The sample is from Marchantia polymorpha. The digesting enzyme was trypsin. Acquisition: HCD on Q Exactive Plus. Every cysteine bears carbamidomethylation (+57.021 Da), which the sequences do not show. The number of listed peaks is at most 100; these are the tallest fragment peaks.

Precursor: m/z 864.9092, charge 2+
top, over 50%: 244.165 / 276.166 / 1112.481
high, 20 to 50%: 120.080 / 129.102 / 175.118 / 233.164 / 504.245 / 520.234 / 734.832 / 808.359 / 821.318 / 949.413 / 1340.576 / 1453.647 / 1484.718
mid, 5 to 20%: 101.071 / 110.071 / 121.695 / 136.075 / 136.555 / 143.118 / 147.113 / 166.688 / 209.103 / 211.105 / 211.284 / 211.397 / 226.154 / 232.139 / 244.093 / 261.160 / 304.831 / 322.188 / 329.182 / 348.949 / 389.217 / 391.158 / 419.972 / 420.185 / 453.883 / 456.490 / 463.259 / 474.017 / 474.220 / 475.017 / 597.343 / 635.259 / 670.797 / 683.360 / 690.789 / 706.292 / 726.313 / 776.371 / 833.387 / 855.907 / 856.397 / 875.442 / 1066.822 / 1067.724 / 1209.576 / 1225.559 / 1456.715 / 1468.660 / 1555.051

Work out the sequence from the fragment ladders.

The neutral mass is 1727.804 Da for the 2+ precursor at m/z 864.9092.

Reading the y ions from the C-terminus, with water plus a proton (19.018) as the start:
y1 175.118: +156.100 = R
y2 276.166: +101.048 = T
y4 520.234: +244.068 = a gap that could be D + E
y5 635.259: +115.025 = D
y6 706.292: +71.033 = A
y7 821.318: +115.026 = D
y8 949.413: +128.095 = K
y9 1112.481: +163.068 = Y
y10 1225.559: +113.078 = L/I
y11 1340.576: +115.017 = D
From the last y ion to the intact peptide (MH+): 388.24 = an open gap

Stepping through the b ions from the N-terminus, beginning from a proton (1.007):
b2 261.160: +260.153 = a gap that could be F + L/I
b3 389.217: +128.057 = Q
b4 504.245: +115.028 = D
b(n) 1209.576: +705.331 = an open gap
b(n) 1453.647: +244.071 = a gap that could be D + E, or M(+15.99) + P
Whole peptide (MH+, less water) minus the last b ion: 257.15 = a gap that could be E + K, or R + T

The steps fix <gap 260.153>QDLYKDAD<gap 244.071>TR, where a mass stands for residues that they leave open. I and L are not distinguished.

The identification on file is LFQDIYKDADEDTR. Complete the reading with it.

Gap 260.153 -> LF (260.152)
Gap 244.071 -> ED (244.070)
Total: 1727.800 Da calculated, 1727.804 Da from the precursor.

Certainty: 0.99
Peak labels:
Q immonium 101.071
F immonium 120.080
Y immonium 136.075
y1 175.118
a2 233.164
internal QD 244.093
b2 261.160
y2 276.166
b3 389.217
internal FQD 391.158
b4 504.245
y4 520.234
y5 635.259
y11^2 670.797
y6 706.292
y12-NH3^2 726.313
y12^2 734.832
y13^2 808.359
y7 821.318
parent-H2O^2 855.907
parent-NH3^2 856.397
y8 949.413
y9 1112.481
b10 1209.576
y10 1225.559
y11 1340.576
b12 1453.647
y12 1468.660